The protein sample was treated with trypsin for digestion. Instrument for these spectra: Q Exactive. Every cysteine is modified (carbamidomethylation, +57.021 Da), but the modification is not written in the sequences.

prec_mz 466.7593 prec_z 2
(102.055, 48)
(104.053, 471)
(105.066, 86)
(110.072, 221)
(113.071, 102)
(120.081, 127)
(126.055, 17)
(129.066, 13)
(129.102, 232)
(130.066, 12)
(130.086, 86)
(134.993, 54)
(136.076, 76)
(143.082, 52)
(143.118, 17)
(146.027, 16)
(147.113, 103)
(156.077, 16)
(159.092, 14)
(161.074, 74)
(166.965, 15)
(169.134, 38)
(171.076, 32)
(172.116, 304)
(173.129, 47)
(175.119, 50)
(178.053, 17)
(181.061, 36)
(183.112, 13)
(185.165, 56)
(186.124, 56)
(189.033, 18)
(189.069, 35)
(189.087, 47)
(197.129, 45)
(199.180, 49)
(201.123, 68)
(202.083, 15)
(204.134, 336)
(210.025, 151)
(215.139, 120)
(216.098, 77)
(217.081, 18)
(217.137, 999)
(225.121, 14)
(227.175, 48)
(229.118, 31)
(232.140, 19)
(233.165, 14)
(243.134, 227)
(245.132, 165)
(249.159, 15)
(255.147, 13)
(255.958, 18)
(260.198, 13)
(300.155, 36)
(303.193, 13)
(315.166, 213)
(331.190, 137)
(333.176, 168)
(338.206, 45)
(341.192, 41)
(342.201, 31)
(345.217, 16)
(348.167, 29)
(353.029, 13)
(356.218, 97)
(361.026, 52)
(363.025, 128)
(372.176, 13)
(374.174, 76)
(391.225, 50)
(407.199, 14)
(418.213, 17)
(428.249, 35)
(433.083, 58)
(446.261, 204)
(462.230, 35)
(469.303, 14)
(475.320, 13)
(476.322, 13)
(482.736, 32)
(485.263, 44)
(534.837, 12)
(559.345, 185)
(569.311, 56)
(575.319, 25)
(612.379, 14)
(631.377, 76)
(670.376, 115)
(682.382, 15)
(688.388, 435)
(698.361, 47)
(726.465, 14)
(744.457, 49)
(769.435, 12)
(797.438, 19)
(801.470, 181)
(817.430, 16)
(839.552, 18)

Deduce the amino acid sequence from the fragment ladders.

Precursor m/z 466.7593 at 2+ works out to 931.504 Da neutral mass.

y series | from C-terminus | start H2O + H+ (19.018):
y1 147.113: +128.095 = K
y2 204.134: +57.021 = G
y3 333.176: +129.042 = E
y4 446.261: +113.085 = L/I
y5 559.345: +113.084 = L/I
y6 688.388: +129.043 = E
y7 801.470: +113.082 = L/I
Subtracting the last y ion from MH+: 131.04 = M

b ions: N-terminus first, starting mass one proton (1.007):
b2 245.132: +244.125 = maybe F + P, or L/I + M; order not shown
b3 374.174: +129.042 = E

Match = MLEILEGK, mass (calc.) = 931.505 Da. The masses do not tell L from I, so that choice is not read from the ladders.

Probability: 99%
Labelled peaks: 147.113: y1, 204.134: y2, 333.176: y3, 446.261: y4, 559.345: y5, 688.388: y6, 801.470: y7, 245.132: b2, 374.174: b3, 129.102: y1-H2O, 130.086: y1-NH3, 186.124: y2-H2O, 315.166: y3-H2O, 428.249: y4-H2O, 670.376: y6-H2O, 217.137: a2, 199.180: int IL-CO, 215.139: int LE-CO, 225.121: int LE-H2O, 227.175: int IL, 243.134: int LE, 300.155: int LEG, 338.206: int LEI-H2O, 356.218: int LEI, 469.303: int LEIL, 485.263: int EILE, 102.055: immonium E, 104.053: immonium M